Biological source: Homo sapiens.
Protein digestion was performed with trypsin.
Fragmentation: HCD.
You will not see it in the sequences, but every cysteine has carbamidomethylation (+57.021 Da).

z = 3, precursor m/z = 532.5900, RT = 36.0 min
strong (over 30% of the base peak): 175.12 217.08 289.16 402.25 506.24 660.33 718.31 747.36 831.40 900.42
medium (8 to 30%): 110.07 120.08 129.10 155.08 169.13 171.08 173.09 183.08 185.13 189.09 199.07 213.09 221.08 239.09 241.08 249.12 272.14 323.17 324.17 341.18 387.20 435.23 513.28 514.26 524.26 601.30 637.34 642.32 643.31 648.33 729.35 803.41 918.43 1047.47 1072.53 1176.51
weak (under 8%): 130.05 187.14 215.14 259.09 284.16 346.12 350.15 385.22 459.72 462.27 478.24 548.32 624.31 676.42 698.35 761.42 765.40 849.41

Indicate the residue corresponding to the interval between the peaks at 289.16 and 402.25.
The difference is 113.09, which corresponds to leucine or isoleucine (L/I), residue mass 113.08.

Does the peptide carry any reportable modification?
No.

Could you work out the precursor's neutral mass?
Neutral mass = 3 × (m/z − 1.00728) = 1594.748 Da.

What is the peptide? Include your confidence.
* EASVHPDISEELNR - 0.90

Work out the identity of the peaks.
Imm-H (110.07); a2 (173.09); y1 (175.12); b2-H2O (183.08); internal SE-CO (189.09); internal SE-H2O (199.07); internal PD (213.09); internal SE (217.08); internal EE-H2O (241.08); internal EE (259.09); y2-NH3 (272.14); y2 (289.16); internal SVH (324.17); internal SEE (346.12); internal HPD (350.15); y3-NH3 (385.22); y3 (402.25); b9-H2O++ (459.72); b5-H2O (506.24); y4-H2O (513.28); y4-NH3 (514.26); y5-H2O (642.32); y5 (660.33); y12++ (698.35); b7-H2O (718.31); y6-H2O (729.35); y6 (747.36); b8-H2O (831.40); b8 (849.41); b9-H2O (918.43); b10-H2O (1047.47); y9 (1072.53); b11-H2O (1176.51)